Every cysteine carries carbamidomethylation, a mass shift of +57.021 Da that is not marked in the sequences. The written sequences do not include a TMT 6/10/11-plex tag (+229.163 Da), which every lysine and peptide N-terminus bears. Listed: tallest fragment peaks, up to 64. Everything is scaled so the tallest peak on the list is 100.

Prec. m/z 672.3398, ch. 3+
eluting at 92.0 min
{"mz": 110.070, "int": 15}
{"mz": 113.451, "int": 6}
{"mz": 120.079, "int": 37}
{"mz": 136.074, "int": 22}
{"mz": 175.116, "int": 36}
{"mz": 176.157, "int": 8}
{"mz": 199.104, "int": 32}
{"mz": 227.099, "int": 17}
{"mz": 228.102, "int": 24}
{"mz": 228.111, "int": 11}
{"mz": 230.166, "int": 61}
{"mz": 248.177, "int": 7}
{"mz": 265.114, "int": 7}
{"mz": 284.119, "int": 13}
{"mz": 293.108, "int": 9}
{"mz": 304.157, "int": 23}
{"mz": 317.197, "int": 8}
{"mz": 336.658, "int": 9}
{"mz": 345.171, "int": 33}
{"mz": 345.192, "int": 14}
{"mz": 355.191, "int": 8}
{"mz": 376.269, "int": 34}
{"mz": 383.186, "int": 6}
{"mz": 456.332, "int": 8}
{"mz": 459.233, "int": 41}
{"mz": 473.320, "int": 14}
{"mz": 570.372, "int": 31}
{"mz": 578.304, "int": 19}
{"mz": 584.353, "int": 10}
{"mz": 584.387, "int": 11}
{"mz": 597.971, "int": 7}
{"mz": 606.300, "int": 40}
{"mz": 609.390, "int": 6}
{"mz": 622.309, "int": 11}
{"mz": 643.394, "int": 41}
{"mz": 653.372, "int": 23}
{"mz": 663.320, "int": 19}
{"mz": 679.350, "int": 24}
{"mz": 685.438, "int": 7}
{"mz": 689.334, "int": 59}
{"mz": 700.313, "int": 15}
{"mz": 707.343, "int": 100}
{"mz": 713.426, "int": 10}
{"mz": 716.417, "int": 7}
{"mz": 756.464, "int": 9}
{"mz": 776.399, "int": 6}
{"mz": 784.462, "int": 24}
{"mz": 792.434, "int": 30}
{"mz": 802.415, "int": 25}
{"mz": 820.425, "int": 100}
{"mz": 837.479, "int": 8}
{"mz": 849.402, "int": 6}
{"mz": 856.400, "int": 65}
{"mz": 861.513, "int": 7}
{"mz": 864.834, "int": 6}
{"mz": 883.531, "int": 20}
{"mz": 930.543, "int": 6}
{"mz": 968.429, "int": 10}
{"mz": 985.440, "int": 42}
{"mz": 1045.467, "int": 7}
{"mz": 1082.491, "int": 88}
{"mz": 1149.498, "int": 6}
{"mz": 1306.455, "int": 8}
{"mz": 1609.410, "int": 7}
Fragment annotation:
immonium F: 120.08
y1: 175.12
int(PE-CO): 199.10
int(PE): 227.10
whole tag: 230.17
int(PEG): 284.12
y2: 304.16
a1: 317.20
b1: 345.19
int(PEGV): 383.19
b2: 459.23
a3: 578.30
b3: 606.30
a4: 679.35
b4-H2O: 689.33
y6: 700.31
b4: 707.34
a5: 792.43
b5-H2O: 802.42
b5: 820.43
y8: 856.40
y9: 985.44
y10: 1082.49
Peptide: DNFTLIPEGVN[-17.0265]GIEER - 70%

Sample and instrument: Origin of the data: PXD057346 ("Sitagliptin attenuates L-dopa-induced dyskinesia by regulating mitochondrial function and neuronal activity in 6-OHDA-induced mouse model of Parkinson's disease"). Species: Mus musculus. The study tests whether sitagliptin, an antidiabetic drug, reduces L-dopa-induced dyskinesia in a mouse model of Parkinson's disease made by unilateral 6-OHDA lesion. Lesioned mice received L-dopa with vehicle or with sitagliptin for 11 days, and striatal proteomes were compared by TMT 11-plex labelling with high-pH fractionation. Sample details: run type: fraction series; material: striatum; mixed conditions: vehicle + L-dopa and sitagliptin + L-dopa; fraction: fraction 03. Enzyme: trypsin. Spectra from Orbitrap Exploris 240, fragmentation method HCD.